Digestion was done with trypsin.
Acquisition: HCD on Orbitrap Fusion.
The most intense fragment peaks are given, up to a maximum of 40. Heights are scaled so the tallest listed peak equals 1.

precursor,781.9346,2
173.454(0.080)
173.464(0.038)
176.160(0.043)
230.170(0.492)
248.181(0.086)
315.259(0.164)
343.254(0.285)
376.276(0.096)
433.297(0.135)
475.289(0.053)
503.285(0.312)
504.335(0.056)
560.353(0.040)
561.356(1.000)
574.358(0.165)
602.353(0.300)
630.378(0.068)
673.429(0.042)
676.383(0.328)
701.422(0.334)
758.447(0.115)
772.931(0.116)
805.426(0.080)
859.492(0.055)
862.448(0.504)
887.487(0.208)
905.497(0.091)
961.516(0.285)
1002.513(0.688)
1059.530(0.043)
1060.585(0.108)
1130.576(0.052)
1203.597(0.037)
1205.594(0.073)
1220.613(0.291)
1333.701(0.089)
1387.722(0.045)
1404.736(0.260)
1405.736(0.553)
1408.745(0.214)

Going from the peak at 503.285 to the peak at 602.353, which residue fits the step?
Measured gap 99.068 versus residue mass 99.068: a match to valine (V).

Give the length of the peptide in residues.
The peptide has 11 residues.

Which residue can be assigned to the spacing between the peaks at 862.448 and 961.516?
The interval measures 99.068 and matches valine (V), residue mass 99.068.

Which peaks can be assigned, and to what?
376.276 = y1, 433.297 = y2, 504.335 = y3, 561.356 = y4, 676.383 = y5, 805.426 = y6, 862.448 = y7, 961.516 = y8, 1060.585 = y9, 1220.613 = y10, 343.254 = b1, 503.285 = b2, 602.353 = b3, 701.422 = b4, 758.447 = b5, 887.487 = b6, 1002.513 = b7, 1059.530 = b8, 1130.576 = b9, 1203.597 = y10-17, 315.259 = a1, 475.289 = a2, 574.358 = a3, 673.429 = a4, 859.492 = a6, 772.931 = prec-18^2+, 230.170 = intact tag

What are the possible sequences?
[TMT6plex]-IC[Carbamidomethyl]VVGEN[Deamidated]GAGK[TMT6plex] (prob. 99%)

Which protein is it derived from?
ATP-binding cassette sub-family F member 3 (ABCF3, Q9NUQ8), residues 521 to 531.

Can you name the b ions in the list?
b1, b2, b3, b4, b5, b6, b7, b8 and b9.